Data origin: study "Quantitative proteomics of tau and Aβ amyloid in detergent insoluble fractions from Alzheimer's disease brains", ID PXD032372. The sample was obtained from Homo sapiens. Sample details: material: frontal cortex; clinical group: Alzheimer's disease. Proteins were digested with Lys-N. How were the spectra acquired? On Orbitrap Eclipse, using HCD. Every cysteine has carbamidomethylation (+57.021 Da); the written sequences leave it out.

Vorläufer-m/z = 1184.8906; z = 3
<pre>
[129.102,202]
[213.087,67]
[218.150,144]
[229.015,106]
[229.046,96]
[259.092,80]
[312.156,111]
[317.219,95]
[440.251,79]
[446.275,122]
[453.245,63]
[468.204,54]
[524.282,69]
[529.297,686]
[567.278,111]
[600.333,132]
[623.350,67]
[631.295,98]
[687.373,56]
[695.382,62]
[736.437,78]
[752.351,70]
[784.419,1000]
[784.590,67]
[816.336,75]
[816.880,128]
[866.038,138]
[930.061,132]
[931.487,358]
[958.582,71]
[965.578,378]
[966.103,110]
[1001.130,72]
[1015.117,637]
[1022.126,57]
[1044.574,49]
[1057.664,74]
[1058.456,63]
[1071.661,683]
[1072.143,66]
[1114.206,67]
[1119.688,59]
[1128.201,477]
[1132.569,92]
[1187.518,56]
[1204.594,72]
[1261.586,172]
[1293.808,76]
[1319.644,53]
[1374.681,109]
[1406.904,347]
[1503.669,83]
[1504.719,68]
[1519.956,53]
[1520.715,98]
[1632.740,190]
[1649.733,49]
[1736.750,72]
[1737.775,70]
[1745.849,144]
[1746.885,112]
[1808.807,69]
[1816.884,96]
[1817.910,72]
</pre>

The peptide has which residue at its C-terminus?
Alanine, written A.

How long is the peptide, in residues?
It contains 32 residues.

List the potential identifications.
1. KIGFPETTEEELEEIASENSDCIFPSAPDVKA (very strong)

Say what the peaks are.
m/z 213.087: int. PD
m/z 218.150: y2+
m/z 259.092: int. EE
m/z 312.156: int. PDV
m/z 317.219: y3+
m/z 440.251: int. PDVK
m/z 446.275: b4+
m/z 529.297: y5+
m/z 567.278: int. PSAPDV
m/z 600.333: y6+
m/z 631.295: b11++
m/z 687.373: y7+
m/z 752.351: b13++
m/z 784.419: y8+
m/z 816.880: b14++
m/z 931.487: y9+
m/z 1044.574: y10+
m/z 1132.569: b10+
m/z 1204.594: y11+
m/z 1261.586: b11+
m/z 1319.644: y12+
m/z 1374.681: b12+
m/z 1503.669: y14-NH3+
m/z 1520.715: y14+
m/z 1632.740: b14+
m/z 1649.733: y15+
m/z 1736.750: y16+
m/z 1745.849: b15+
m/z 1816.884: b16+

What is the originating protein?
Serine-threonine kinase receptor-associated protein (STRAP, Q9Y3F4), residues 319 to 350.

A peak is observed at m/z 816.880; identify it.
The ion b14++ accounts for m/z 816.880: the first 14 residues (KIGFPETTEEELEE), charge 2+.